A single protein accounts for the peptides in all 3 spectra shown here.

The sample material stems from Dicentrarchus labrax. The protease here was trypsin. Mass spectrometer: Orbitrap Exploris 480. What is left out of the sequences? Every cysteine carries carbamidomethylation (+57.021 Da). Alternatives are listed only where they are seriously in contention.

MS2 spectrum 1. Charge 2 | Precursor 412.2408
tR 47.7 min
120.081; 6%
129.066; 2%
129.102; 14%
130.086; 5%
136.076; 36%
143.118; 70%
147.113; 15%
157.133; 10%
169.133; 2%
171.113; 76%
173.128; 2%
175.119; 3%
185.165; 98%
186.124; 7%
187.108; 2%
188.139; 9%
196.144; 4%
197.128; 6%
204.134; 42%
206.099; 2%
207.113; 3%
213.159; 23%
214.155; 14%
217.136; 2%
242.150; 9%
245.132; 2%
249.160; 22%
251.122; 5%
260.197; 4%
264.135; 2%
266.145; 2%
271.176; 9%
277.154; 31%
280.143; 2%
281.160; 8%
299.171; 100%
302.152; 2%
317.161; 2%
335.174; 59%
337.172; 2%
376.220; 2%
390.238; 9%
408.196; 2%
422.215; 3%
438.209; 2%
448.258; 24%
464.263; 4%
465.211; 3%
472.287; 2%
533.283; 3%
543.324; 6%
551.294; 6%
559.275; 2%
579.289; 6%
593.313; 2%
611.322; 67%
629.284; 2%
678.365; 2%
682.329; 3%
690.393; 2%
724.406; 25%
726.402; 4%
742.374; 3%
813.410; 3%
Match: VLYLMGK, firm
Peak labels: 129.10 y1-H2O; 130.09 y1-NH3; 136.08 immonium Y; 147.11 y1; 185.17 a2; 186.12 y2-H2O; 187.11 y2-NH3; 204.13 y2; 213.16 b2; 217.14 int. LM-CO; 245.13 int. LM; 249.16 int. LY-CO; 277.15 int. LY; 302.15 int. LMG; 317.16 y3-H2O; 335.17 y3; 376.22 b3; 390.24 int. LYL; 408.20 int. YLM; 448.26 y4; 611.32 y5; 724.41 y6

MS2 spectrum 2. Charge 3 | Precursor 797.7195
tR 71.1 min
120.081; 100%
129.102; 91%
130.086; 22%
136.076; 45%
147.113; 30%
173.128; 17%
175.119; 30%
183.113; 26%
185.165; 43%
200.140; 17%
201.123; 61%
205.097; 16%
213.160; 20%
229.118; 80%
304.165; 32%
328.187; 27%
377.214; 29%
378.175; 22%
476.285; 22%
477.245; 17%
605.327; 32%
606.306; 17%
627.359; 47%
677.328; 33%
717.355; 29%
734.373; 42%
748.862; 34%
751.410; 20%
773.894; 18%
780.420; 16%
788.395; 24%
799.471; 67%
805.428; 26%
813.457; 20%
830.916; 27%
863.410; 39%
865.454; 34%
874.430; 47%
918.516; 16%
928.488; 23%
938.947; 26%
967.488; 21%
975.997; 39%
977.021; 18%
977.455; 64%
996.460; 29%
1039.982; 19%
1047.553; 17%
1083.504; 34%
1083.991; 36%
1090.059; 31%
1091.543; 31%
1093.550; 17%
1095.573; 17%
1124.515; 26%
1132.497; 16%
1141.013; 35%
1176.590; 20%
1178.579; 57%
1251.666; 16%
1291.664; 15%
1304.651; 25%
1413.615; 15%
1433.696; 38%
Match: KFFQSLNIDSSFNEEEVTTR, firm
Peak labels: 120.08 immonium F; 175.12 y1; 377.21 y3; 476.29 y4; 605.33 y5; 734.37 y6; 751.41 b6; 863.41 y7; 865.45 b7; 977.46 y8; 1124.52 y9; 1413.62 y12

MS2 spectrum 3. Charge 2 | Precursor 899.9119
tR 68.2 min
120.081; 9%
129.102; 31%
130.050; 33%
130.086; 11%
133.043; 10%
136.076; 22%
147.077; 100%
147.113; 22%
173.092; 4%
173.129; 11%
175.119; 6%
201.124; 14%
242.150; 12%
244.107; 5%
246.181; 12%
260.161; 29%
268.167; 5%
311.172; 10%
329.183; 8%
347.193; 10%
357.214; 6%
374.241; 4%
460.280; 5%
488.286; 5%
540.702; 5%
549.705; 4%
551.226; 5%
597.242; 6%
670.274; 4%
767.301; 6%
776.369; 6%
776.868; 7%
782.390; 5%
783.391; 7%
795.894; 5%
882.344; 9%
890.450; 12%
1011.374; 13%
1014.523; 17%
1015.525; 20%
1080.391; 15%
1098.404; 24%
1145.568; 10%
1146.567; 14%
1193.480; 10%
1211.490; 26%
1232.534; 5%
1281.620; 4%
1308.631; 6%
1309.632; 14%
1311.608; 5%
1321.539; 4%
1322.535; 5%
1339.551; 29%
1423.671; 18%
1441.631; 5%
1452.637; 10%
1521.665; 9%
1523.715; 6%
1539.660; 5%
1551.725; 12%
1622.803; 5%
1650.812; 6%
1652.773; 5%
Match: KDFCSEDESLQISLQ, firm
Peak labels: 120.08 immonium F; 130.05 y1-NH3; 133.04 immonium C(cam); 147.08 y1; 173.13 int. SL-CO; 201.12 int. SL; 242.15 y2-H2O; 260.16 y2; 329.18 y3-H2O; 347.19 y3; 460.28 y4; 540.70 b9-H2O++; 549.71 b9++; 551.23 b4; 597.24 b10-H2O++; 670.27 b11++; 767.30 b6; 882.34 b7; 1011.37 b8; 1014.52 y9-H2O; 1015.53 y9-H2O 13C; 1080.39 b9-H2O; 1098.40 b9; 1193.48 b10-H2O; 1211.49 b10; 1321.54 b11-H2O; 1322.54 b11-NH3; 1339.55 b11; 1452.64 b12; 1521.67 b13-H2O; 1539.66 b13; 1652.77 b14

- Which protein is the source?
  Apolipoprotein M (LOC127358085, A0A8P4G5L4).

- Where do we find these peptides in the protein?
  KFFQSLNIDSSFNEEEVTTR (141-160), VLYLMGK (161-167), KDFCSEDESLQISLQ (200-214).

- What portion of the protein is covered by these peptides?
  42 of 214 amino acid residues (20%).